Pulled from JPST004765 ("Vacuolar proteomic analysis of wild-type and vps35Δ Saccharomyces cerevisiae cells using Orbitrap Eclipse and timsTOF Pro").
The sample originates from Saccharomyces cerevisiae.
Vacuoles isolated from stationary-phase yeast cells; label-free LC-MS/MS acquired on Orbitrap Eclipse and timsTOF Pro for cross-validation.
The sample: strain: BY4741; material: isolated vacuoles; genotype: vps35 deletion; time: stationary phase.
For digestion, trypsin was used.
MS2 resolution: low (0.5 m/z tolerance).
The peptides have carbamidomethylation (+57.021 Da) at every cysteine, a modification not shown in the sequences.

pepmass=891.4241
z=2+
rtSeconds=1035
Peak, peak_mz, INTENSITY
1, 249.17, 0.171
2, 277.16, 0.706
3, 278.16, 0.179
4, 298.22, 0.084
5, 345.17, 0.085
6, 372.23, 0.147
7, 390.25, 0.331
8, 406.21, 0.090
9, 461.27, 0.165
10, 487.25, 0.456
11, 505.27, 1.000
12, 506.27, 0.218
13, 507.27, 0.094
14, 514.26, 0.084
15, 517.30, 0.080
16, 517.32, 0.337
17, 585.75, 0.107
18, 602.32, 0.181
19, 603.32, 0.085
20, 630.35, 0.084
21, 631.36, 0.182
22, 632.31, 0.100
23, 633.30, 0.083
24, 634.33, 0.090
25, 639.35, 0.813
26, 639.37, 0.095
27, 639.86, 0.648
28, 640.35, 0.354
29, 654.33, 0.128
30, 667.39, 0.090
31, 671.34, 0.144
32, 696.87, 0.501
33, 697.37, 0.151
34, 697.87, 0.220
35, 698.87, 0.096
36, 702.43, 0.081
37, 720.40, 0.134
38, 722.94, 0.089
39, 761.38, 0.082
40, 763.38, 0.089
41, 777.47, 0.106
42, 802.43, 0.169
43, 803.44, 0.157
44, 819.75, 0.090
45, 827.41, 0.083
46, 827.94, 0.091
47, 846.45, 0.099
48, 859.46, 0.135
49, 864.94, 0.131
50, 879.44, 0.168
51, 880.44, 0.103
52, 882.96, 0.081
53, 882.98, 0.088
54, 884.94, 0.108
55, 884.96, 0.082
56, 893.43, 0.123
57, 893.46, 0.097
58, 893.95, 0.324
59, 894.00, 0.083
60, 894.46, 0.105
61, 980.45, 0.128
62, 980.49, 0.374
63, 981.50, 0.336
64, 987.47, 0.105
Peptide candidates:
- EFIDPSITTM[+15.9949]NPAMAK [0.98]
Chemical formula: C77H124N18O26S2
Calculated monoisotopic mass: 1780.8376 Da
Explained intensity: 51%
Cleavages seen: 8 of 15
Peak assignments:
249.17: a2+
277.16: b2+
372.23: b3-H2O+
390.25: b3+
487.25: b4-H2O+
505.27: b4+
506.27: b4+ isotope
517.32: y5+
602.32: b5+
603.32: b5+ isotope
631.36: y6+
632.31: y6+ isotope
639.35: y12++
671.34: b6-H2O+
696.87: y13++
761.38: y7-NH3+
802.43: b7+
879.44: y8+
880.44: y8+ isotope
980.49: y9+